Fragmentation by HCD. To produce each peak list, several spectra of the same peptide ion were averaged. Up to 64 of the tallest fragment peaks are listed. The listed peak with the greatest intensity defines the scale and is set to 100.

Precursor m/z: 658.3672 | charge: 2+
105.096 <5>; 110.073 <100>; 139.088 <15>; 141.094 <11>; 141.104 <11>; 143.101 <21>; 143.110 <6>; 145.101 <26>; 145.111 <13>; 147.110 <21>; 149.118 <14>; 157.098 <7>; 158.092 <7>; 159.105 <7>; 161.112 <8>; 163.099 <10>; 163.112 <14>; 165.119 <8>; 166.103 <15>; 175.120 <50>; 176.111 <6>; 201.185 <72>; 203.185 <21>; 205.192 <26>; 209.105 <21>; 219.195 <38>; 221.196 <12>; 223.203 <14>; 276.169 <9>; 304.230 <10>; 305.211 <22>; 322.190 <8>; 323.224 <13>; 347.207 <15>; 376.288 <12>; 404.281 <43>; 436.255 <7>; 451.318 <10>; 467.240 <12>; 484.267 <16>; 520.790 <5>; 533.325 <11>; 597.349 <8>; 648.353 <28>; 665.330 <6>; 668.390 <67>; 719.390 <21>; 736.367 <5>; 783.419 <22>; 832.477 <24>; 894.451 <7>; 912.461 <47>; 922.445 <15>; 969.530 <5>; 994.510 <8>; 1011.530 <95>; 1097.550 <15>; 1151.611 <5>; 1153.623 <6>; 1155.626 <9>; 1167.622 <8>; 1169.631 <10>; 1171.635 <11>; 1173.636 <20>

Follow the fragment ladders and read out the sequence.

The precursor at m/z 658.3672, charge 2+, has a neutral mass of 1314.720 Da.

y ladder from the C-terminus, baseline water + proton = 19.018:
y1 175.120: +156.102 = R
y2 276.169: +101.049 = T
y3 347.207: +71.038 = A
y4 484.267: +137.060 = H
y5 597.349: +113.082 = L/I
y6 668.390: +71.041 = A
y7 783.419: +115.029 = D
y8 912.461: +129.042 = E
Whole peptide (MH+) minus the last y ion: 403.27 = V with the terminal +304.21

b series, N-terminal end first, starting from the mass of a proton (1.007):
b1 404.281: +403.274 = V with the terminal +304.21
b2 533.325: +129.044 = E
b3 648.353: +115.028 = D
b4 719.390: +71.037 = A
b5 832.477: +113.087 = L/I
b6 969.530: +137.053 = H
From the end of the b ladder to the whole peptide (MH+, less water): 328.19 = an unresolved gap

So the match is [iTRAQ8plex]-VEDALHATR, and its mass works out to 1314.720 Da. The steps do not tell L from I, so the letters chosen there are not shown by the ladders.

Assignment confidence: 99%
Identified fragments: [(110.073, "imm H"), (158.092, "y1-NH3"), (175.120, "y1"), (209.105, "int HA"), (276.169, "y2"), (305.211, "tag ion"), (322.190, "int ALH"), (347.207, "y3"), (376.288, "a1"), (404.281, "b1"), (467.240, "y4-NH3"), (484.267, "y4"), (520.790, "b7++"), (533.325, "b2"), (597.349, "y5"), (648.353, "b3"), (668.390, "y6"), (719.390, "b4"), (783.419, "y7"), (832.477, "b5"), (894.451, "y8-H2O"), (912.461, "y8"), (969.530, "b6")]